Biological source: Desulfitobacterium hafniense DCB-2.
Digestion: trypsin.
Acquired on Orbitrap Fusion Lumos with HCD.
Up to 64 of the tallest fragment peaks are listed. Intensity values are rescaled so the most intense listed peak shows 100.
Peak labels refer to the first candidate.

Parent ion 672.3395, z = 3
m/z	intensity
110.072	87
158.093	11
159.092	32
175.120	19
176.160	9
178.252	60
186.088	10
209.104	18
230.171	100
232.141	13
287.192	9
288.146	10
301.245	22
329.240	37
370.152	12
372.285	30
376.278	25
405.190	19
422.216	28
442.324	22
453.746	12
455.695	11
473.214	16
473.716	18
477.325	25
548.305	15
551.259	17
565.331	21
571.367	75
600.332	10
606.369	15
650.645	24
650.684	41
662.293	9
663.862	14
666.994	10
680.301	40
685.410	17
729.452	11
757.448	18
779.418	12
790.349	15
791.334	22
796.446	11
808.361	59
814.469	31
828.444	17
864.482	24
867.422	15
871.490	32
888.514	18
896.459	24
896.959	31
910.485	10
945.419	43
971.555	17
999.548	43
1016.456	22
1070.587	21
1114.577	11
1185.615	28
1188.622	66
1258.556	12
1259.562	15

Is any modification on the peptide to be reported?
Yes, modified as follows: a TMT 6/10/11-plex tag on the N-terminus and oxidation to kynurenine on W13.

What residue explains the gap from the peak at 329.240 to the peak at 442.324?
The match is leucine or isoleucine (L/I): gap 113.084, residue mass 113.084.

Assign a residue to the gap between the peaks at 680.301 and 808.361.
Gap of 128.060 observed, consistent with residue mass 128.059 for glutamine (Q).

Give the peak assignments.
110.072: imm(H) | 158.093: y1-17 | 159.092: imm(W) | 175.120: y1 | 186.088: internal-GQ | 209.104: internal-AH | 230.171: whole tag | 232.141: y2 | 301.245: a1 | 329.240: b1 | 405.190: y3-17 | 422.216: y3 | 442.324: b2 | 473.214: y7^2+ | 473.716: y7^2+ M+1 | 551.259: y4 | 571.367: b3 | 662.293: y5-18 | 680.301: y5 | 729.452: a4 | 757.448: b4 | 790.349: y6-18 | 791.334: y6-17 | 808.361: y6 | 814.469: b5 | 871.490: b6 | 945.419: y7 | 971.555: a7 | 999.548: b7 | 1016.456: y8 | 1070.587: b8 | 1258.556: y11 | 1259.562: y11 M+1

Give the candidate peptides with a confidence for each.
(+229.16)-VLEWGGQAHQEEW(+3.99)GR
Conf.: 90%